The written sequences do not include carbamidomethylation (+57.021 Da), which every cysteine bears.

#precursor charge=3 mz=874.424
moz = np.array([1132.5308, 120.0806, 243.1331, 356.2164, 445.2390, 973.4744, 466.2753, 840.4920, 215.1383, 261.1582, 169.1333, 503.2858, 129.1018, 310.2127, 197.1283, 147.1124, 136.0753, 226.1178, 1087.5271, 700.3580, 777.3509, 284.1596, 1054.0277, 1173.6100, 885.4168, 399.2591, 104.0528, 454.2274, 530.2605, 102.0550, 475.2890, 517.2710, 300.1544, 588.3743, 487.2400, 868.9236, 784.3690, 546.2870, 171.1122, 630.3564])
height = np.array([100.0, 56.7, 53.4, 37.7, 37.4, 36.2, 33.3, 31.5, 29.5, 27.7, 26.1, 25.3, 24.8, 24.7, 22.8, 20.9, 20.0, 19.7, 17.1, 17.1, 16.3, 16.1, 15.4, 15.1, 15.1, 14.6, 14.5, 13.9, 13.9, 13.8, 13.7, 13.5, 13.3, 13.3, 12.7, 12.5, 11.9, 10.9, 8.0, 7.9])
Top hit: LEDPTEVTPGLSFFNPVCATPNSK at M+1, probability 0.90
Monoisotopic mass: 2619.2527 Da
Bond coverage: 8 of 23
Observed mass: 2620.250 Da (M+1 peak)
Residues whose order the peaks leave open: L1-E2, D3-V7, P9-N15, P16-V17, C18-A19, P21-S23
Ions assigned:
- 102.06: imm. E
- 120.08: imm. F
- 129.10: y1-H2O+
- 147.11: y1+
- 215.14: a2+
- 243.13: b2+
- 445.24: y4+
- 487.24: y9++
- 546.29: y5+
- 777.35: y7+
- 784.37: b7+
- 885.42: b8+
- 973.47: y9+

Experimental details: This sample is of Homo sapiens origin. Experimental condition: method: strong cation exchange fractionation; extract: strong cation exchange peptide fraction; fraction: SCX fraction 3. Peptides were generated by digestion with trypsin. Fragmentation technique: HCD.